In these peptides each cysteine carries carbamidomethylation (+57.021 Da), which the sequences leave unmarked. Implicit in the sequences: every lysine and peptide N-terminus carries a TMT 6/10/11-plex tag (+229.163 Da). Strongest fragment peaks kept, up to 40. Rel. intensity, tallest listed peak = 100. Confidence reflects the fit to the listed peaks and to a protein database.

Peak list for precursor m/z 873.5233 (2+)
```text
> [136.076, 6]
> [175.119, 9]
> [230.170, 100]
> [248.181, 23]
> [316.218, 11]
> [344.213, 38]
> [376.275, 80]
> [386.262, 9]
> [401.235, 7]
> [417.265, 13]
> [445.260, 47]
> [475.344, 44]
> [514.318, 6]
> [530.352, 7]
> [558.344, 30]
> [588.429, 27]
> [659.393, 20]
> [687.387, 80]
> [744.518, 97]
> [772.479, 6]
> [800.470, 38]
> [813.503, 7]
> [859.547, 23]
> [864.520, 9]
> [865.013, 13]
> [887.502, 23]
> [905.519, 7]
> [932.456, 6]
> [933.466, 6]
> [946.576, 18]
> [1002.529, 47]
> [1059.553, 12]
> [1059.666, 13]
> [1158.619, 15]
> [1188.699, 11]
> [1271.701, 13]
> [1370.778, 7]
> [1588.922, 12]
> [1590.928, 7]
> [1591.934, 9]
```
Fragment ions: y1 +K (376.275), y2 +V (475.344), y3 +I (588.429), y5 +GV (744.518), y6 +N(deam) (859.547), y7 +S (946.576), y8 +L (1059.666), y9 +E (1188.699), b1 +N (344.213), b2 +T (445.260), b3 +L (558.344), b4 +E (687.387), b5 +L (800.470), b6 +S (887.502), b7 +N(deam) (1002.529), b8 +G (1059.553), b9 +V (1158.619), b10 +I (1271.701), b11 +V (1370.778), a1 (316.218), a2 (417.265), a3 (530.352), a4 (659.393), a5 (772.479), precursor-H2O²⁺ (864.520), precursor-NH3²⁺ (865.013), cleaved tag (230.170)
Possible sequences: {"NTLELSN(deam)GVIVK": 0.99}
PTMs: deamidation on N7 | Molecular formula: C72[13C]8H138N16[15N]2O24 | Share of listed intensity explained: 88% | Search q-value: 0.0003 | From protein: Apolipoprotein B-100 (APOB, P04114) | Location: 2865-2876 | Taxon: Homo sapiens | Observed mass: 1745.032 Da

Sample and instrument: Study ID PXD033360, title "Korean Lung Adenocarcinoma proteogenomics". Species sampled: Homo sapiens. Experimental condition: material: lung tissue; clinical group: never-smoker lung adenocarcinoma without EGFR or ALK alteration; extract: tryptic peptides, high-pH reversed-phase fraction, global proteome; fraction: 18. Protein digestion was performed with trypsin. Instrument used: Q Exactive. Fragmentation used: HCD.